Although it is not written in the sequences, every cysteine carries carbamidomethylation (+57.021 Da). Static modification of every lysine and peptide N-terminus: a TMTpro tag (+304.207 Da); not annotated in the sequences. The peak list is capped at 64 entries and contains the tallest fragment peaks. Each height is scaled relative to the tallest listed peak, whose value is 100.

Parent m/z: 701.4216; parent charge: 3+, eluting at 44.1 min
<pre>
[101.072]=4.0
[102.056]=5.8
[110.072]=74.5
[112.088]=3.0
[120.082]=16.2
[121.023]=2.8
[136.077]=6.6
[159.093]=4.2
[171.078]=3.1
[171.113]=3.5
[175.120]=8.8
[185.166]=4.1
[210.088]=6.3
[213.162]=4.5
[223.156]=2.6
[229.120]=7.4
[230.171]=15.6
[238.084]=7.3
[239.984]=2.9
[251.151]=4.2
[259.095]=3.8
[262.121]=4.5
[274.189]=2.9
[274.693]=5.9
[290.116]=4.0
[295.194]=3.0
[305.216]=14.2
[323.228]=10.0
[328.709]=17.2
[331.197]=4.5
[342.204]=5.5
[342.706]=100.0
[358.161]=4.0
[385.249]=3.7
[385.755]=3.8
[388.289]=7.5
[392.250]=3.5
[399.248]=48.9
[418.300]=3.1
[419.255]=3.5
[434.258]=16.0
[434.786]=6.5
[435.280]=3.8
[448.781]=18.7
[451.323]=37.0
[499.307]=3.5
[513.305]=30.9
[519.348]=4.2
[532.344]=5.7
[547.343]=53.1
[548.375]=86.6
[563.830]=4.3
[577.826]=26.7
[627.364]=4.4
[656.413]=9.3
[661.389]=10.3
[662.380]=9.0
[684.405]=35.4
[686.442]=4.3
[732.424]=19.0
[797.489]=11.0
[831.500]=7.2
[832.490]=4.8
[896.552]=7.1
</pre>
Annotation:
| m/z | ion |
|---|---|
| 342.706 | b3++ |
| 548.375 | y2 |
| 110.072 | Imm-H |
| 547.343 | b2 |
| 399.248 | b4++ |
| 451.323 | y1 |
| 684.405 | b3 |
| 513.305 | b6++ |
| 577.826 | b7++ |
| 448.781 | b5++ |
| 434.258 | b1 |
| 305.216 | whole tag |
| 797.489 | b4 |
| 656.413 | a3 |
| 229.120 | internal VE |
| 896.552 | b5 |
| 274.693 | y2++ |
| 102.056 | Imm-E |
| 342.204 | internal LVE |
| 213.162 | internal LV |
| 627.364 | b8++ |
| 519.348 | a2 |
| 251.151 | internal LH |
| 185.166 | internal LV-CO |
| 358.161 | internal VEE |
| 259.095 | internal EE |
| 223.156 | internal LH-CO |
Interpretation: ELHLVEEVSTLPK
Match confidence: 0.99
Other candidates: nothing close
Chemical formula: C83[13C]14H162N18[15N]4O28 | Precursor error: +7.1 ppm | Cleavages seen: 10 of 12 | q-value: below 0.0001 | Observed mass: 2101.243 Da | Residues the ladder does not order: S9-L11

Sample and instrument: The sample originates from Mus musculus. The sample: material: medial prefrontal cortex. The protein sample was treated with trypsin for digestion. Instrument for these spectra: Orbitrap Fusion Lumos.